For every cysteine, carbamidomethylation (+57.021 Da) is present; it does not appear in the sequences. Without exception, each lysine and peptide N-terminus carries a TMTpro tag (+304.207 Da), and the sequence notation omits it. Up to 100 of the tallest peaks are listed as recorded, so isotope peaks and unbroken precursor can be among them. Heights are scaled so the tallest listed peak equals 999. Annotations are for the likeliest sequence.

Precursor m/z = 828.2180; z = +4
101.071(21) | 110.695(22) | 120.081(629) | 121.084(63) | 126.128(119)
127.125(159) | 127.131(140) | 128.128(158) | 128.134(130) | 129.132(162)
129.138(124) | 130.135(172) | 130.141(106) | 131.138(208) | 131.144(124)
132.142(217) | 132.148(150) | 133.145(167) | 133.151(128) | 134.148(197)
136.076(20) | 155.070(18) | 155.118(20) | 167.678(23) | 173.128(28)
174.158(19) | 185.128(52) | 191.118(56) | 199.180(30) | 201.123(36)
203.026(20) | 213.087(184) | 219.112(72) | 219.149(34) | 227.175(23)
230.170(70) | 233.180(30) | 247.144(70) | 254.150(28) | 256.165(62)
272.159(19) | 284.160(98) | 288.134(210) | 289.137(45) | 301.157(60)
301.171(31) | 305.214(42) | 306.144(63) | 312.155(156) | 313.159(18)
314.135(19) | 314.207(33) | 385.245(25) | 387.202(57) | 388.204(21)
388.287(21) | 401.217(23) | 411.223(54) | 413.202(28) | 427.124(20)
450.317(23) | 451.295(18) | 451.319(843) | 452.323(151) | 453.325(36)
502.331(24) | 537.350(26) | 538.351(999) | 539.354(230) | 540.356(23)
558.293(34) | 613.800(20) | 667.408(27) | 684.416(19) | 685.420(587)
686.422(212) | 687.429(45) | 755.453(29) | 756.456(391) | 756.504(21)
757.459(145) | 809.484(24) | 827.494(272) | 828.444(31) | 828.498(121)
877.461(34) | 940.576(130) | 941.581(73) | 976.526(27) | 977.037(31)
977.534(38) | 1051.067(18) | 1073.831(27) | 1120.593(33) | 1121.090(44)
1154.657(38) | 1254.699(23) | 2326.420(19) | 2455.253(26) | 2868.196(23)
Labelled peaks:
y1: 451.32
y2: 538.35
y3: 685.42
y4: 756.46
y6: 940.58
b8: 1154.66
b14++: 877.46
b16++: 976.53
y3-H2O: 667.41
y5-H2O: 809.48
b19-NH3++: 1120.59
internal-SI-CO: 173.13
internal-AI: 185.13
internal-FA-CO: 191.12
internal-IL-CO: 199.18
internal-SI: 201.12
internal-PD: 213.09
internal-FA: 219.11
internal-VF-CO: 219.15
internal-IL: 227.18
internal-VF: 247.14
internal-SAI-H2O: 254.15
internal-LAA: 256.17
internal-SAI: 272.16
internal-FAS-H2O: 288.13
internal-FAS: 306.14
internal-PDV: 312.16
internal-TPD: 314.14
internal-SIL: 314.21
internal-ASIL: 385.25
internal-PDVV: 411.22
internal-TPDV: 413.20
internal-PDVVF: 558.29
imm(Q): 101.07
imm(F): 120.08
cleaved tag: 305.21
reporter: 126.13
reporter: 127.13
reporter: 127.13
reporter: 128.13
reporter: 128.13
reporter: 129.13
reporter: 129.14
reporter: 130.14
reporter: 130.14
reporter: 131.14
reporter: 131.14
reporter: 132.14
reporter: 132.15
reporter: 133.15
reporter: 133.15
reporter: 134.15
imm(F) isotope: 121.08
internal-FAS-H2O isotope: 289.14
internal-PDV isotope: 313.16
y1 isotope: 452.32
y1 2nd isotope: 453.33
y2 isotope: 539.35
y2 2nd isotope: 540.36
y3 isotope: 686.42
y3 2nd isotope: 687.43
y4 isotope: 757.46
y6 isotope: 941.58
b19-NH3++ isotope: 1121.09
Peptide call: RGIHSAIDASQTPDVVFASILAAFSK
Match confidence: probable
Elemental formula: C137[13C]14H243N35[15N]4O43 | Monoisotopic mass: 3308.8378 Da | Source protein: Adenylate kinase 2, mitochondrial (AK2, P54819)

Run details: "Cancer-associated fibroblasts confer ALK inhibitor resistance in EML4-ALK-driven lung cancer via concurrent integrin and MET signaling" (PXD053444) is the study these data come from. Species sampled: Homo sapiens. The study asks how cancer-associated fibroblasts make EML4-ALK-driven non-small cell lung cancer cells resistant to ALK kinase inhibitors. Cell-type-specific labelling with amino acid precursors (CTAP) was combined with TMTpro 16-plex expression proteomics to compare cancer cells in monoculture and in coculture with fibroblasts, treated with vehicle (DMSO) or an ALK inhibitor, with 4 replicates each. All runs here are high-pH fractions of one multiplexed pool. Urea lysis, reduction/alkylation, Lys-C digestion, TMTpro 16-plex labelling, pooling, high-pH reversed-phase fractionation into 24 concatenated fractions; nanoLC C18 120-min gradient, Q Exactive HF-X, top-20 DDA. Sample conditions: run type: fraction series; extract: whole proteome (no phospho-enrichment); tmt channels: vehicle (DMSO) or ALK inhibitor (AL1), monoculture or coculture with fibroblasts, 4 replicates each; fraction: 11. Method used for fragmentation: HCD.